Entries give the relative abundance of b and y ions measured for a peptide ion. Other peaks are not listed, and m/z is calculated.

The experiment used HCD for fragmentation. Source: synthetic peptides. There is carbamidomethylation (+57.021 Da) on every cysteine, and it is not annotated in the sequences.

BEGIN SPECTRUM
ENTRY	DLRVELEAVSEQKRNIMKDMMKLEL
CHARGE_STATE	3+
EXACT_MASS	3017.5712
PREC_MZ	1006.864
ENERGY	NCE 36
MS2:
132.102 3 (y1+)
229.118 8 (b2+)
385.219 6 (b3+)
502.324 10 (y4+)
613.330 4 (b5+)
726.414 4 (b6+)
761.401 6 (y12++)
827.450 6 (b14++)
855.457 7 (b7+)
926.494 11 (b8+)
941.013 7 (b16++)
1006.533 84 (b17++)
1007.526 100 (y8+)
1025.563 7 (b9+)
1070.581 18 (b18++)
1128.094 21 (b19++)
1259.135 9 (b21++)
END SPECTRUM

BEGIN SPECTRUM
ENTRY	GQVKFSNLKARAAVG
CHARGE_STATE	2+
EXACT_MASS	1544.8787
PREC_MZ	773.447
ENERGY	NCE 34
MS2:
186.087 100 (b2+)
285.156 36 (b3+)
473.283 10 (y5+)
544.320 21 (y6+)
560.319 13 (b5+)
631.372 17 (y12++)
672.415 21 (y7+)
680.907 19 (y13++)
686.396 13 (b13++)
735.931 7 (b14++)
785.499 11 (y8+)
899.542 17 (y9+)
986.574 57 (y10+)
1133.643 85 (y11+)
1261.738 25 (y12+)
1360.806 9 (y13+)
END SPECTRUM

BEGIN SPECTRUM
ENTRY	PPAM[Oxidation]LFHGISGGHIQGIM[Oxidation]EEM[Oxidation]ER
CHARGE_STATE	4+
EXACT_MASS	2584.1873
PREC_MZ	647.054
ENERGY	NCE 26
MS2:
175.119 7 (y1+)
405.702 41 (b7++)
428.662 9 (y6++)
434.213 56 (b8++)
440.217 37 (b13+++)
477.912 5 (b14+++)
490.755 23 (b9++)
520.598 65 (b15+++)
534.271 5 (b10++)
539.605 81 (b16+++)
577.300 23 (b17+++)
577.744 8 (y9++)
591.292 14 (b12++)
626.311 15 (b18+++)
634.286 25 (y10++)
659.822 100 (b13++)
673.338 18 (b6+)
709.282 27 (y5+)
716.364 22 (b14++)
759.837 8 (y13++)
797.701 9 (y21+++)
803.353 48 (y14++)
804.366 18 (b22+++)
808.904 9 (b16++)
810.397 7 (b7+)
830.052 66 (y22+++)
856.318 29 (y6+)
859.895 7 (y15++)
865.446 13 (b17++)
888.406 59 (y16++)
1026.423 43 (y8+)
1154.482 25 (y9+)
END SPECTRUM

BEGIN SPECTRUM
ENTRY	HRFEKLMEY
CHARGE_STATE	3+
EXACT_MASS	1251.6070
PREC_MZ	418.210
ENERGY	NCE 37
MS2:
147.587 8 (b2++)
182.081 100 (y1+)
221.121 1 (b3++)
285.643 14 (b4++)
294.167 29 (b2+)
349.690 45 (b5++)
406.232 33 (b6++)
441.236 6 (b3+)
471.753 4 (b7++)
570.278 69 (b4+)
698.373 41 (b5+)
811.457 7 (b6+)
END SPECTRUM

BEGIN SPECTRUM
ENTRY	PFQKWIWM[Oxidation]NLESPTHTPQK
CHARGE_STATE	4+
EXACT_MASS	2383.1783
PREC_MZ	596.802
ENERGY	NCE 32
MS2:
147.113 24 (y1+)
245.128 13 (b2+)
251.145 3 (b4++)
372.224 17 (y3+)
373.187 7 (b3+)
400.726 5 (b6++)
404.719 13 (y7++)
448.235 8 (y8++)
473.272 9 (y4+)
501.282 4 (b4+)
512.757 5 (y9++)
569.299 100 (y10++)
624.305 14 (b9++)
626.320 9 (y11++)
687.361 7 (b5+)
699.838 8 (y12++)
711.378 4 (y6+)
800.445 9 (b6+)
808.431 21 (y7+)
895.463 16 (y8+)
1006.507 6 (y16++)
1024.506 8 (y9+)
END SPECTRUM

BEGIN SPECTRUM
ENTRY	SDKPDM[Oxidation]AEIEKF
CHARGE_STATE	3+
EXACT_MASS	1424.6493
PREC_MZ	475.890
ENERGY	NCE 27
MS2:
166.084 37 (b3++)
166.086 37 (y1+)
203.066 40 (b2+)
268.658 12 (y4++)
272.124 8 (b5++)
294.181 75 (y2+)
331.161 4 (b3+)
345.642 73 (b6++)
368.697 3 (y6++)
381.160 16 (b7++)
423.224 49 (y3+)
442.215 3 (y7++)
445.682 11 (b8++)
536.308 100 (y4+)
543.241 49 (b5+)
548.255 17 (y9++)
612.302 40 (y10++)
665.350 63 (y5+)
669.816 29 (y11++)
690.276 52 (b6+)
736.388 50 (y6+)
761.313 48 (b7+)
890.356 25 (b8+)
998.450 2 (y8+)
1003.440 3 (b9+)
1095.503 8 (y9+)
1132.483 5 (b10+)
END SPECTRUM